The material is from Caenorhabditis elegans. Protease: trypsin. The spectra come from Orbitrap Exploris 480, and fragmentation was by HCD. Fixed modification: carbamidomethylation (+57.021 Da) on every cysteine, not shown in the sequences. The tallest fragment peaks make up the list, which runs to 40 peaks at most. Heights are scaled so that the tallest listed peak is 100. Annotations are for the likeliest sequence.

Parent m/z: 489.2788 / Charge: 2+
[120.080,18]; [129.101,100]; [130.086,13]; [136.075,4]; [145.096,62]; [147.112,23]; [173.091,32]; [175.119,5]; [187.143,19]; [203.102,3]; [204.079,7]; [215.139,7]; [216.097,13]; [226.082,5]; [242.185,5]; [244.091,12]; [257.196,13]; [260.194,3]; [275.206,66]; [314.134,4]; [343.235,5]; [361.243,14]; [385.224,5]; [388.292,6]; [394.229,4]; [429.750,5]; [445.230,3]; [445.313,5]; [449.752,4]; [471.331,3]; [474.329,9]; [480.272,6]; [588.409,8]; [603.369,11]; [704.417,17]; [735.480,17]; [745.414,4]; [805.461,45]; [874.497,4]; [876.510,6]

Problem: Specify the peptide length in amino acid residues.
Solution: 9 residues.

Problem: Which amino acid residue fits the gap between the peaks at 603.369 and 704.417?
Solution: The difference is 101.048, which corresponds to threonine (T), residue mass 101.048.

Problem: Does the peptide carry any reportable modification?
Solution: No modifications to list.

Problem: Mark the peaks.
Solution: 147.112: y1, 260.194: y2, 361.243: y3, 474.329: y4, 603.369: y5, 704.417: y6, 805.461: y7, 876.510: y8, 173.091: b2, 129.101: y1-H2O, 130.086: y1-NH3, 242.185: y2-H2O, 343.235: y3-H2O, 394.229: y7-H2O²⁺, 429.750: y8-H2O²⁺, 145.096: a2, 480.272: prec-H2O²⁺, 187.143: internal IT-CO, 203.102: internal TT, 215.139: internal IT, 445.230: internal TTEI

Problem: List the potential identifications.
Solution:
1. TATTEITLK [99%]

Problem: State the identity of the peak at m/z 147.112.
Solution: Ion: y1. m/z: 147.112. Corresponds to the last residue (K), charge 1+.

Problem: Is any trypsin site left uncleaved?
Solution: Zero missed sites.

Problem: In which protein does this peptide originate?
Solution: BEN domain-containing protein (CELE_F12F6.1, G5EE62), residues 2 to 10.